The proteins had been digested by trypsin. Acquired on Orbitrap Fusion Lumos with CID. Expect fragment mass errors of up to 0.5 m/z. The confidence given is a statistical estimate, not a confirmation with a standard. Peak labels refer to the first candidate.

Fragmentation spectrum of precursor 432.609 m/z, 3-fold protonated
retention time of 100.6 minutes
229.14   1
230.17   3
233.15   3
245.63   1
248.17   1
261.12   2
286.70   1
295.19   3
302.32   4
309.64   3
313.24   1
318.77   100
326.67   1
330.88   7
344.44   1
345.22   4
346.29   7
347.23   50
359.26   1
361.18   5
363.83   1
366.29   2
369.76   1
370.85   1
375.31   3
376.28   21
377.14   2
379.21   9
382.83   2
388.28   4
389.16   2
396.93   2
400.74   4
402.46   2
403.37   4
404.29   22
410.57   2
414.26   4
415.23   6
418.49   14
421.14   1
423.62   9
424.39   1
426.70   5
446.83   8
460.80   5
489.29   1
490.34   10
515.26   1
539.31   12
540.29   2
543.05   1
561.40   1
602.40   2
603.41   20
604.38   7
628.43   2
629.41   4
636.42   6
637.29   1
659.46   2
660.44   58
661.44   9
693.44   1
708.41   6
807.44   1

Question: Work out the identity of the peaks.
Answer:
318.77  y(3)++
330.88  b(4)++
347.23  y(4)++
376.28  y(1)
377.14  y(1) isotope
379.21  b(5)++
460.80  b(6)++
490.34  b(2)
539.31  y(2)
540.29  y(2) isotope
603.41  b(3)
604.38  b(3) isotope
636.42  y(3)
637.29  y(3) isotope
660.44  b(4)
661.44  b(4) isotope

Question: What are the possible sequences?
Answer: (+229.16)-LFLGPYK(+229.16)
Confidence in the match: near certain

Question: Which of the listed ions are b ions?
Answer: b2, b3, b4, b5 and b6.

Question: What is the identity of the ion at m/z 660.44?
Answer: m/z 660.44 corresponds to b(4), i.e. the first 4 residues (LFLG), charge 1+.

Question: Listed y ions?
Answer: y1, y2, y3 and y4.